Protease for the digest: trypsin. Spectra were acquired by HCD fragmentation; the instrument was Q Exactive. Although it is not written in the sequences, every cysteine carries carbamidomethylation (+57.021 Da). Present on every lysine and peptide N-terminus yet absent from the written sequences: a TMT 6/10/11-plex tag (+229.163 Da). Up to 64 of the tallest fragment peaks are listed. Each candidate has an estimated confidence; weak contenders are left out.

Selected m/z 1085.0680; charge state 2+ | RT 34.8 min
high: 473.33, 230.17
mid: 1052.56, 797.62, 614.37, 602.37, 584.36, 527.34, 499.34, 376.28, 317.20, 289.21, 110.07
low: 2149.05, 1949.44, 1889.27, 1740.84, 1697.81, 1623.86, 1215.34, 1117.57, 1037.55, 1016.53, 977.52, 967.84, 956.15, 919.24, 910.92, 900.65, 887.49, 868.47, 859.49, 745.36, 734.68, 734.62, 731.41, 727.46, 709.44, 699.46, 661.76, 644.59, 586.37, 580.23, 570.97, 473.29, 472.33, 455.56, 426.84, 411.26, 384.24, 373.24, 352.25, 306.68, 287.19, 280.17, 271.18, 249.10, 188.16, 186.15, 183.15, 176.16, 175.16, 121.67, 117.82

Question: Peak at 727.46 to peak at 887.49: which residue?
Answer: The match is cysteine (C) with carbamidomethylation: gap 160.03, residue mass 160.03.

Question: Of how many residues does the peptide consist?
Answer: 15 residues in total.

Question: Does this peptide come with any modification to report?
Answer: No, nothing to report.

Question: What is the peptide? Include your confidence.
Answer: {"SPISLCETPSHEEPK": "99%"}

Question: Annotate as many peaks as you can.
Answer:
- imm(H), 110.07
- intact tag, 230.17
- a1+, 289.21
- b1+, 317.20
- y1+, 376.28
- int PISL, 411.26
- y2+, 473.33
- a3+, 499.34
- b3+, 527.34
- int PSHEE, 580.23
- y3-H2O+, 584.36
- a4+, 586.37
- y3+, 602.37
- b4+, 614.37
- a5+, 699.46
- b5-H2O+, 709.44
- b5+, 727.46
- y4+, 731.41
- a6+, 859.49
- y5+, 868.47
- b6+, 887.49
- b7+, 1016.53
- y7+, 1052.56
- b8+, 1117.57